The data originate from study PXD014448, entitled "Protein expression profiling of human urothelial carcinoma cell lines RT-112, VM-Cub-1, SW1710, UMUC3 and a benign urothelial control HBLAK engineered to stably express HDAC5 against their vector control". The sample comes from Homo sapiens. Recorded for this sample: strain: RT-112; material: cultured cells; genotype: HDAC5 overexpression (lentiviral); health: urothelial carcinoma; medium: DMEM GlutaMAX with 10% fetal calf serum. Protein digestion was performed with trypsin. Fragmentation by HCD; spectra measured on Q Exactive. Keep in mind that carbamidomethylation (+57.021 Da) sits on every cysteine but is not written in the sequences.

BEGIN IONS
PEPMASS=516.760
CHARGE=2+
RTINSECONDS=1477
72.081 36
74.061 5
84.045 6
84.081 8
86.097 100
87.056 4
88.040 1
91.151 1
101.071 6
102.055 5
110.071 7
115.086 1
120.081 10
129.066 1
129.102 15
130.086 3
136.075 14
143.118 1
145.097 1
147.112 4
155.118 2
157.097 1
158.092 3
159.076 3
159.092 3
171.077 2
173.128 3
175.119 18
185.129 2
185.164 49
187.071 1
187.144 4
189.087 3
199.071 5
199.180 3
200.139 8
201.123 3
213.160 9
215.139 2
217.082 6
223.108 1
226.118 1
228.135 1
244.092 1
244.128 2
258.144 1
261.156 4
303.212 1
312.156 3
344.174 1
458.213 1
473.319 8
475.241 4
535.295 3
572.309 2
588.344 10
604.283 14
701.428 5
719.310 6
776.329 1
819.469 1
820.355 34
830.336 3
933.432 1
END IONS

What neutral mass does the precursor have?
The expression (m/z − 1.00728) × 2 evaluates to 1031.505 Da.

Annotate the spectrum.
mz,ion
175.119,y1 +R
475.241,y3 +NW
604.283,y4 +E
719.310,y5 +D
820.355,y6 +T
933.432,y7 +I
213.160,b2 +VI
158.092,y1-NH3
344.174,y2-NH3
458.213,y3-NH3
185.164,a2
187.144,IT-CO internal
189.087,TD-CO internal
199.071,TD-H2O internal
215.139,IT internal
217.082,TD internal
244.092,EN internal
72.081,immonium V
74.061,immonium T
84.045,immonium E-H2O
86.097,immonium L/I
87.056,immonium N
88.040,immonium D
102.055,immonium E
159.092,immonium W

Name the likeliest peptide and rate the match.
VITDENWR
Estimated probability: 0.99